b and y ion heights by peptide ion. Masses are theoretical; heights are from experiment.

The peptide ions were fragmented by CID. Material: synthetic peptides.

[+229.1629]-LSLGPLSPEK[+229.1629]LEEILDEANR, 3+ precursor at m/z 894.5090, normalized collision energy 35
1097.14 100.0 b16 2+
489.24 36.0 y4
1070.08 32.0 y17 2+
1170.14 27.0 y19 2+
779.94 24.0 y11 2+
926.55 23.0 b13 2+
1041.57 21.0 y16 2+
1161.66 21.0 b17 2+
983.09 16.0 b14 2+
600.39 15.0 b4
740.96 14.0 b10 2+
1126.62 14.0 y18 2+
862.02 12.0 b12 2+
936.50 11.0 y14 2+
430.29 10.0 b2
543.37 9.0 b3
1254.20 9.0 b19 2+
360.20 8.0 y3
810.53 8.0 b6
830.44 8.0 y7
959.48 8.0 y8
343.25 7.0 b1
797.50 7.0 b11 2+
1088.52 7.0 y9
1123.66 7.0 b9
1039.63 6.0 b15 2+
604.27 5.0 y5
717.35 4.0 y6
1201.61 4.0 y10
601.31 3.0 y10 2+
897.56 3.0 b7
1197.18 3.0 b18 2+
1784.96 3.0 y13
544.76 2.0 y9 2+
697.44 2.0 b5
1594.00 2.0 b11
844.46 1.0 y12 2+
993.04 1.0 y15 2+

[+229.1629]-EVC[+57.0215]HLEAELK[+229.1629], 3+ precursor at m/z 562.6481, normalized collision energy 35
499.25 100.0 b6 2+
599.29 80.0 b8 2+
378.19 69.0 b4 2+
534.82 64.0 y7 2+
689.44 52.0 y4
618.40 46.0 y3
818.48 44.0 y5
434.73 42.0 b5 2+
376.28 38.0 y1
489.36 38.0 y2
655.83 27.0 b9 2+
755.37 23.0 b4
931.57 6.0 y6
458.28 3.0 b2
466.29 3.0 y6 2+
868.45 3.0 b5
664.37 2.0 y9 2+
359.21 1.0 b1

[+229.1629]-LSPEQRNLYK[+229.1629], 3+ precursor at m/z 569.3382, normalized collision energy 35
525.82 100.0 y6 2+
656.38 64.0 b4
682.38 26.0 y9 2+
539.34 21.0 y2
766.47 20.0 y4
638.86 14.0 y8 2+
376.28 13.0 y1
430.29 13.0 b2
470.77 12.0 b6 2+
652.42 9.0 y3
343.25 8.0 b1
527.34 7.0 b3
665.87 7.0 b9 2+
784.44 4.0 b5
461.79 3.0 y5 2+
584.34 3.0 b8 2+

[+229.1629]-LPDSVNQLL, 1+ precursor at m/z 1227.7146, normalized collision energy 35
1096.62 100.0 b8
983.54 73.0 b7
555.33 58.0 b3
885.47 53.0 y8
855.48 23.0 b6
741.43 22.0 b5
642.37 14.0 b4
343.25 2.0 b1

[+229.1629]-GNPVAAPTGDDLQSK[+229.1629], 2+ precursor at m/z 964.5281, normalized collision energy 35
1189.63 100.0 y9
739.43 61.0 b6
668.39 49.0 b5
704.45 35.0 y4
1260.66 32.0 y10
1331.70 29.0 y11
819.48 28.0 y5
1224.61 27.0 b11
597.36 24.0 b4
1527.82 21.0 y13
1109.58 20.0 b10
401.23 16.0 b2
463.31 8.0 y2
498.29 8.0 b3
991.53 6.0 y7
1465.75 6.0 b13
591.37 5.0 y3
1092.57 5.0 y8
376.28 4.0 y1
934.50 3.0 y6
937.53 3.0 b8
1337.69 3.0 b12
1430.77 3.0 y12
764.41 2.0 y13 2+
1552.78 2.0 b14
1641.86 2.0 y14
287.19 1.0 b1
595.32 1.0 y9 2+

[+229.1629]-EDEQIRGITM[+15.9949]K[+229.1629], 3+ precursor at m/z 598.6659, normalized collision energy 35
474.24 100.0 b2
660.88 75.0 y9 2+
585.82 50.0 b8 2+
376.28 25.0 y1
500.77 25.0 b6 2+
718.39 25.0 y10 2+
731.34 25.0 b4

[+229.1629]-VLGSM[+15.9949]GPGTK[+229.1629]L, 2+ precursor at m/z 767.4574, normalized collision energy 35
701.91 100.0 b10 2+
801.50 90.1 y6
744.48 76.6 y5
329.24 75.3 b1
1092.59 72.9 y9
1205.68 71.6 y10
442.32 59.3 b2
586.38 42.0 b4
489.36 30.9 y2
499.34 30.9 b3
733.41 30.9 b5
790.43 28.4 b6
1035.57 22.2 y8
948.54 19.8 y7
1045.55 13.6 b9
590.41 12.3 y3
603.34 9.9 y10 2+
647.43 7.4 y4
944.51 7.4 b8
518.29 4.9 y8 2+
401.26 3.7 y6 2+
546.80 2.5 y9 2+
887.49 2.5 b7

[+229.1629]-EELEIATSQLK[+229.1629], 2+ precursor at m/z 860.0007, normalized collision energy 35
730.38 100.0 b4
876.54 70.0 y6
843.47 65.0 b5
376.28 48.0 y1
805.50 47.0 y5
989.62 47.0 y7
488.26 45.0 b2
914.50 45.0 b6
489.36 38.0 y2
1231.75 38.0 y9
704.45 36.0 y4
1118.66 32.0 y8
601.34 30.0 b3
1015.55 24.0 b7
1343.73 24.0 b10
617.42 20.0 y3
359.21 19.0 b1
1360.79 18.0 y10
1230.64 14.0 b9
1102.58 7.0 b8
616.38 1.0 y9 2+

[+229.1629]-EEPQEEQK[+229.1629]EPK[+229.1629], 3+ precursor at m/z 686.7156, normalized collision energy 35
785.95 100.0 y9 2+
793.41 71.0 b9 2+
473.33 64.0 y2
488.26 47.0 b2
608.87 30.0 y6 2+
544.35 25.0 y5 2+
850.47 21.0 y10 2+
842.41 20.0 b5
359.21 19.0 b1
728.89 19.0 b8 2+
841.94 15.0 b10 2+
971.45 14.0 b6
602.37 10.0 y3
376.28 9.0 y1
480.32 8.0 y4 2+
1099.51 7.0 b7
673.39 6.0 y7 2+
713.37 6.0 b4
585.31 5.0 b3
959.63 5.0 y4
737.42 3.0 y8 2+
1216.73 3.0 y6
1585.81 2.0 b9
1087.69 1.0 y5

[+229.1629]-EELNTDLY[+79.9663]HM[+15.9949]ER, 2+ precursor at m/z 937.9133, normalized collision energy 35
944.37 100.0 y6
488.26 41.0 b2
715.38 31.0 b4
601.34 27.0 b3
359.21 25.0 b1
816.43 20.0 b5
931.46 20.0 b6
1044.54 20.0 b7
1287.57 15.0 b8
1387.57 15.0 y10
831.29 14.0 y5
1160.44 14.0 y8
588.26 13.0 y4
1274.49 13.0 y9
1059.40 11.0 y7
1700.71 11.0 b11
850.86 9.0 b11 2+
1424.63 8.0 b9
1516.61 5.0 y11
712.82 4.0 b9 2+
786.34 4.0 b10 2+
304.16 3.0 y2
451.20 3.0 y3
530.20 3.0 y7 2+
580.73 2.0 y8 2+
758.81 2.0 y11 2+
1571.67 1.0 b10

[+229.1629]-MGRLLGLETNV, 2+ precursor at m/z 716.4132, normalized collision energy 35
550.33 100.0 b8 2+
600.85 35.3 b9 2+
485.81 29.4 b7 2+
1071.62 29.4 y10
1099.65 29.4 b8
536.31 23.5 y10 2+
970.61 23.5 b7
800.50 17.7 b5
400.75 11.8 b5 2+
429.27 11.8 b6 2+
574.33 11.8 b3
687.42 11.8 b4
857.52 11.8 b6
1200.70 11.8 b9
333.18 5.9 y3
361.21 5.9 b1
858.49 5.9 y8

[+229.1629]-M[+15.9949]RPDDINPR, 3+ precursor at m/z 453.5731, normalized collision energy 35
373.20 100.0 b4 2+
430.71 100.0 b5 2+
499.30 66.7 y4
614.33 66.7 y5
544.27 33.3 b7 2+

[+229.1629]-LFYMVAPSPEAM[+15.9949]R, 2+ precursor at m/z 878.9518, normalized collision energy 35
954.53 100.0 b6
784.43 72.0 b4
803.37 71.0 y7
653.39 44.0 b3
883.49 32.0 b5
490.32 29.0 b2
343.25 24.0 b1
973.48 22.0 y9
1104.52 19.0 y10
1414.65 19.0 y12
1267.58 16.0 y11
1364.71 14.0 b10
1138.62 12.0 b8
393.19 8.0 y3
619.29 4.0 y5
706.32 3.0 y6
1435.75 3.0 b11
1582.78 3.0 b12
1051.58 2.0 b7
634.29 1.0 y11 2+

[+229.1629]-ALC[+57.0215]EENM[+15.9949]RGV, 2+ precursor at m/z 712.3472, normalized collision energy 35
832.41 100.0 b5
946.45 65.5 b6
625.30 47.6 b8 2+
414.29 44.0 b2
592.29 44.0 y5
301.21 36.9 b1
574.32 28.6 b3
721.33 26.2 y6
1123.49 25.0 y9
1010.40 22.6 y8
653.81 15.5 b9 2+
850.37 13.1 y7
1093.49 10.7 b7
331.21 6.0 y3
478.24 4.8 y4
1249.59 2.4 b8
562.25 1.2 y9 2+